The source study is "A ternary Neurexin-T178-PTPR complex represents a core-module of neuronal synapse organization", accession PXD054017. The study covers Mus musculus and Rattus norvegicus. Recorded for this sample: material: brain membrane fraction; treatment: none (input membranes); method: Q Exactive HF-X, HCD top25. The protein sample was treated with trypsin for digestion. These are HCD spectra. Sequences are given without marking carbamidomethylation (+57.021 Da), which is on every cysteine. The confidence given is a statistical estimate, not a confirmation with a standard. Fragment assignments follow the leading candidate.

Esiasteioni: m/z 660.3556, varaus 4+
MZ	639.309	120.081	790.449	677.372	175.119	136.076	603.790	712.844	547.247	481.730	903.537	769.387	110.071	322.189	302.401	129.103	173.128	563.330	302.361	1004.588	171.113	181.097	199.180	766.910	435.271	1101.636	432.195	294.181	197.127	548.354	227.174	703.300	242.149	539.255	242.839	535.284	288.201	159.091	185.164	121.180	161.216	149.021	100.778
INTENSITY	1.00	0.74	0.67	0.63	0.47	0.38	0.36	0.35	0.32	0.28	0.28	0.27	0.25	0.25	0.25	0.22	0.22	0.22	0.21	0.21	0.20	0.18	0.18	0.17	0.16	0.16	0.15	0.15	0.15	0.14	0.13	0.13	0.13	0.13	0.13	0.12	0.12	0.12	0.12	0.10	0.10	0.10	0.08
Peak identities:
175.119,y1 +R
322.189,y2 +F
435.271,y3 +L
563.330,y4 +Q
677.372,y5 +N
790.449,y6 +L
903.537,y7 +I
1004.588,y8 +T
1101.636,y9 +P
432.195,b8(2+)
481.730,b9(2+) +V
547.247,b10(2+) +M
603.790,b11(2+) +I
639.309,b12(2+) +A
712.844,b13(2+) +F
769.387,b14(2+) +L
173.128,a2
199.180,int IL-CO
227.174,int IL
242.149,int QL
110.071,immonium H
120.081,immonium F
Match: SLHAMEGHVMIAFLPTILNQLFR, almost certain
Formula: C121H192N32O30S2
Theoretical neutral mass: 2637.3924 Da
Mass error: +0.4 ppm
Explained intensity: 69%
Bonds covered: 15 of 22
Residues the ladder does not order: S1-H8